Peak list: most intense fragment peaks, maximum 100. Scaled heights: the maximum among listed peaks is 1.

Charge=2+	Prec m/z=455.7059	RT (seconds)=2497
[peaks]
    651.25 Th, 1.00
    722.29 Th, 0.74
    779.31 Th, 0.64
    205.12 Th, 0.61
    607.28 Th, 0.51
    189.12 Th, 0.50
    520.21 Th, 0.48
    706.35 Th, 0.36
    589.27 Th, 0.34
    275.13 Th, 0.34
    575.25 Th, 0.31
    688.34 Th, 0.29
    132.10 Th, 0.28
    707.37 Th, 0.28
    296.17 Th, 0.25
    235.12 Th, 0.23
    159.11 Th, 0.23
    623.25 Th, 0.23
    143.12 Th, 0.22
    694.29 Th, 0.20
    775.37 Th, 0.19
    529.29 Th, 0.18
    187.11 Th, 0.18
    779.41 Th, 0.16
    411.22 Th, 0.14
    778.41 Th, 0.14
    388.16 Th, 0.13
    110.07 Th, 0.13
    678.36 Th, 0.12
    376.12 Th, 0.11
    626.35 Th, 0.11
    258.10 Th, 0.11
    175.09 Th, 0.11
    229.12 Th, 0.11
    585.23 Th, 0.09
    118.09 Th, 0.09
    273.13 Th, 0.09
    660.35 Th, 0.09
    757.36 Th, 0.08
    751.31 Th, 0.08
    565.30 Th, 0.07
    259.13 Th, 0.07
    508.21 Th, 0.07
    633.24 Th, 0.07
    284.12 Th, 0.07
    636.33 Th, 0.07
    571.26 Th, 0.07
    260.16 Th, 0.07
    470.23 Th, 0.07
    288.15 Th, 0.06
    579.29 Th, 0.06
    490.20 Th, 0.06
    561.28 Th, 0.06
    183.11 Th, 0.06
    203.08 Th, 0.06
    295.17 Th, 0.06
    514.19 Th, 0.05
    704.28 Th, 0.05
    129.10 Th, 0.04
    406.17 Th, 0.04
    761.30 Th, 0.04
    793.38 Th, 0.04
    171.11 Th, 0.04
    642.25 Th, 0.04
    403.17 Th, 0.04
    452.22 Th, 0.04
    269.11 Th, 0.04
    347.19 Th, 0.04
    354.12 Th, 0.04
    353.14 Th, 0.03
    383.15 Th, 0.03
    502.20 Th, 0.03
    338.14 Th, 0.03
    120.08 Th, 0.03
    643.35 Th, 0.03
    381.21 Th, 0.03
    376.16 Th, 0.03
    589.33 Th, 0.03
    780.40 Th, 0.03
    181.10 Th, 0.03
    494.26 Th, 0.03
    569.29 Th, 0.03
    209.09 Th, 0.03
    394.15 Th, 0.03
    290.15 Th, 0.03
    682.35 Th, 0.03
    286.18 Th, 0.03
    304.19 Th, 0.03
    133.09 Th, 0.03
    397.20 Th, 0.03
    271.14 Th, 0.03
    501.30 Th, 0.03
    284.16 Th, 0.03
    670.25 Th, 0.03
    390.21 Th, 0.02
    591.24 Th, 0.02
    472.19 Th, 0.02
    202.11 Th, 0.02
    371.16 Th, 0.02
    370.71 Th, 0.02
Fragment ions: 132.10 y1 +L, 189.12 y2 +G, 260.16 y3 +A, 275.13 b2 +HH, 406.17 b3 +M, 520.21 b5 +GG, 651.25 b6 +M, 722.29 b7 +A, 779.31 b8 +G, 171.11 y2-H2O, 388.16 b3-H2O, 502.20 b5-H2O, 633.24 b6-H2O, 704.28 b7-H2O, 761.30 b8-H2O, 623.25 a6, 694.29 a7, 751.31 a8, 383.15 int(HMGG), 110.07 immonium H
Peptide: HHMGGMAGL
Confidence in the match: high, 99%
Alternatives: none
Modified residues: none
Elemental formula: C37H59N13O10S2
Precursor error: +2.5 ppm
Bond coverage: 6 of 8
From protein: Signal recognition particle subunit SRP54 (SRP54, P61011)
Position in protein: 472-480
Precursor neutral mass: 909.397 Da
Another precursor seems to contribute: MAAAAFAEK [z=2] - 203.08 b2, 347.19 y3, 494.26 y4, 565.30 y5, 636.33 y6, 707.37 y7, 778.41 y8

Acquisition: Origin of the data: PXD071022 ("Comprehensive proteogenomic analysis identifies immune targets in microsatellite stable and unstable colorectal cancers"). The sample was sourced from Homo sapiens. The experiment did not involve protease digestion of the sample. Acquired on Orbitrap Ascend.